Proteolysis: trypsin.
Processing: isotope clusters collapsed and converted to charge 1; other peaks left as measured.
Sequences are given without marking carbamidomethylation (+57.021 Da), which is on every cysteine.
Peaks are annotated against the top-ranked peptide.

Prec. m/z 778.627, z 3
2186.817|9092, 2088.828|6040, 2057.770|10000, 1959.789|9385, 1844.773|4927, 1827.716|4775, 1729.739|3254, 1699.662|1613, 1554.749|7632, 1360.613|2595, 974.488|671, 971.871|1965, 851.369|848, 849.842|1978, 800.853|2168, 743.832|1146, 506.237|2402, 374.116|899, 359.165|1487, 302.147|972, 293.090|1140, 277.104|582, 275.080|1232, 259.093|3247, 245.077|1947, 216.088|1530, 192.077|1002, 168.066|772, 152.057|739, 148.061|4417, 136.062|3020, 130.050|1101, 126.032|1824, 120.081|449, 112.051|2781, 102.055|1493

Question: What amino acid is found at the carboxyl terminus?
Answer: Glutamate, i.e. E.

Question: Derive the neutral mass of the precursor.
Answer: It is 2332.859 Da, since (m/z − 1.00728) × 3 gives that value.

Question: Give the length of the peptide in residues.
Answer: It has 19 residues.

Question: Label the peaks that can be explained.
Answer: immonium E = 102.055; immonium F = 120.081; y1-18 = 130.050; y1 = 148.061; internal ED = 245.077; y2-18 = 259.093; y2 = 277.104; b5(2+) = 302.147; b3 = 359.165; y3-18 = 374.116; b4 = 506.237; b13-98(2+) = 743.832; b14-98(2+) = 800.853; b14(2+) = 849.842; b16(2+) = 971.871; b11 = 1360.613; b15-98 = 1729.739; b15 = 1827.716; b16-98 = 1844.773; b17-98 = 1959.789; b17 = 2057.770; b18-98 = 2088.828; b18 = 2186.817

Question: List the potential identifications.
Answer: RSDFPIEEDRDS[+79.9663]GNEDDEE
How sure: confident

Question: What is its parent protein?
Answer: Uncharacterized protein (A0A913YR93), residues 137 to 155.

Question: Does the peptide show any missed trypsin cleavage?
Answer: 2 left uncut: after R1 and R10.

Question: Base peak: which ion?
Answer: Assignment for m/z 2057.770: b17, i.e. the first 17 residues (RSDFPIEEDRDSGNEDD), charge 1+.

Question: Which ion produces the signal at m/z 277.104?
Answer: Assignment for m/z 277.104: y2, i.e. the last 2 residues (EE), charge 1+.